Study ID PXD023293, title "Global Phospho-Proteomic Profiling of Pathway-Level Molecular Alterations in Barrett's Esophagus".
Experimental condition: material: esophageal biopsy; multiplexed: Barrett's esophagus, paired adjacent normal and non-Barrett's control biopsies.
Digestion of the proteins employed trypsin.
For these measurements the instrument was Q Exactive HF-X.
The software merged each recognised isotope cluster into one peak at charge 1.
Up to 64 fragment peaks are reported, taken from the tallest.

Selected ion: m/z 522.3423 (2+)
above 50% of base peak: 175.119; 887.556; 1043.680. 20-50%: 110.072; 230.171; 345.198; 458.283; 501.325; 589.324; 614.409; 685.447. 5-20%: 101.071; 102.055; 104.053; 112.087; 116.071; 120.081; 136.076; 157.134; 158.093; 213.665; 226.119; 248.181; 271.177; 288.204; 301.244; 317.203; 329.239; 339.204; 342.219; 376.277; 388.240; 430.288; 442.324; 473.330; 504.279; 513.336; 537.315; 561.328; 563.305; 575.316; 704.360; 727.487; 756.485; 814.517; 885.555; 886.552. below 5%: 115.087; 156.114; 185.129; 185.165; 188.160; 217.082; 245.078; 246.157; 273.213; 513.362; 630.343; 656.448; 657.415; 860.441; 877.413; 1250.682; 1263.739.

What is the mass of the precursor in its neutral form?
1042.670 Da, i.e. (m/z − 1.00728) × 2.

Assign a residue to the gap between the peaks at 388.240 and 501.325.
The gap comes to 113.085. The residue that fits is leucine or isoleucine (L/I), residue mass 113.084.

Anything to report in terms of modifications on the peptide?
Yes. Modification entry: a TMT 6/10/11-plex tag on the N-terminus.

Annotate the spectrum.
175.12 is y1 +R, 288.20 is y2 +I, 656.45 is y6, 727.49 is y7 +A, 317.20 is b1 +[TMT6plex]-S, 388.24 is b2 +A, 501.33 is b3 +L, 614.41 is b4 +L, 685.45 is b5 +A, 756.49 is b6 +A, 158.09 is y1-NH3, 271.18 is y2-NH3, 473.33 is a3, 513.34 is precursor-H2O²⁺, 1043.68 is precursor, 112.09 is Imm-R-NH3, 230.17 is whole tag

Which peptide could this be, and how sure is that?
[TMT6plex]-SALLAAIR - very high, 99%

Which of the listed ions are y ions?
y1, y2, y6 and y7.